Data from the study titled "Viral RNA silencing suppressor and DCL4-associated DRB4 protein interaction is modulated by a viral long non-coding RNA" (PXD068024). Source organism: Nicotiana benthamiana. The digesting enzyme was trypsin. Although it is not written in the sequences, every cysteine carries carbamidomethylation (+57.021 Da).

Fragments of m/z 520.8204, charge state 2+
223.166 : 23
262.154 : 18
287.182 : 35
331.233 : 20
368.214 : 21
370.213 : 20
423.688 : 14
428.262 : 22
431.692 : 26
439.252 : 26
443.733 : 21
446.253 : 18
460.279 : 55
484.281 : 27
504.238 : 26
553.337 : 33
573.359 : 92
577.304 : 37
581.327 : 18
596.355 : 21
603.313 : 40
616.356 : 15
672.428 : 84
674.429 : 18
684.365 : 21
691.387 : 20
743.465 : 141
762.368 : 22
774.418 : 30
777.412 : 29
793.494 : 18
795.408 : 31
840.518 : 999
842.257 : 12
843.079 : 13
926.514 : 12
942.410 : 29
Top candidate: LSPAVLEALK
Est. probability: 99%
Alternative assignments: -
Mods: none
Formula: C48H85N11O14
Explained intensity: 68%
Neutral mass: 1039.626 Da
Order not shown by the fragments: L1-S2, A8-K10
Peaks accounted for: 840.518 [y8], 743.465 [y7], 573.359 [y5], 672.428 [y6], 460.279 [y4], 287.182 [y5++], 331.233 [y3], 581.327 [PAVLEA internal]